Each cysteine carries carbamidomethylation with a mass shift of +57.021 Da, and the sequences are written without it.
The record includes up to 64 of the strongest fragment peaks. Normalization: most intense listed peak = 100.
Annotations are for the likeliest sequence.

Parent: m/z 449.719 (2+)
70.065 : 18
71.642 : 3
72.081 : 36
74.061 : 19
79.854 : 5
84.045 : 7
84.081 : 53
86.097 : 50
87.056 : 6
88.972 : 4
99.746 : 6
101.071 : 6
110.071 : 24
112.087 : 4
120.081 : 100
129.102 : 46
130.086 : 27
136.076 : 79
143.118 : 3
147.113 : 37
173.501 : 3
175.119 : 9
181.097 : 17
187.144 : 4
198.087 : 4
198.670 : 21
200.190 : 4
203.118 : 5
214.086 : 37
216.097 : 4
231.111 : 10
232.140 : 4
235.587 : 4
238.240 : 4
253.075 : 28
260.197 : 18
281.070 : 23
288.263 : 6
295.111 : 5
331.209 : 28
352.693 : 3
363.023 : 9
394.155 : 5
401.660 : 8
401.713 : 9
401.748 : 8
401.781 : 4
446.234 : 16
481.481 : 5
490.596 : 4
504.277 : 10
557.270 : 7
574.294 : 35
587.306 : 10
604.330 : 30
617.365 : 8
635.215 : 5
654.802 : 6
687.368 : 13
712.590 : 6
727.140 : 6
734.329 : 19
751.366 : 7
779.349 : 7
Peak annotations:
84.045: Imm-E-18
84.081: Imm-K-17
86.097: Imm-L/I
101.071: Imm-Q
120.081: Imm-F
129.102: y1-18
130.086: y1-17
147.113: y1
231.111: b2-64
260.197: y2
295.111: b2
587.306: y5-17
604.330: y5
687.368: y6-64
751.366: y6
Top hit: FM[Oxidation]QSELK
P(correct): 95%
Other candidates: -
Theoretical neutral mass: 897.4266 Da
Share of listed intensity explained: 41%
Bonds covered: 4 of 6
Measured neutral mass: 897.423 Da
Order not fixed by the main ion series: Q3-E5

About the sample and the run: Material from Schistosoma mansoni was analysed. Digestion enzyme: trypsin. Spectrometer: Q Exactive HF.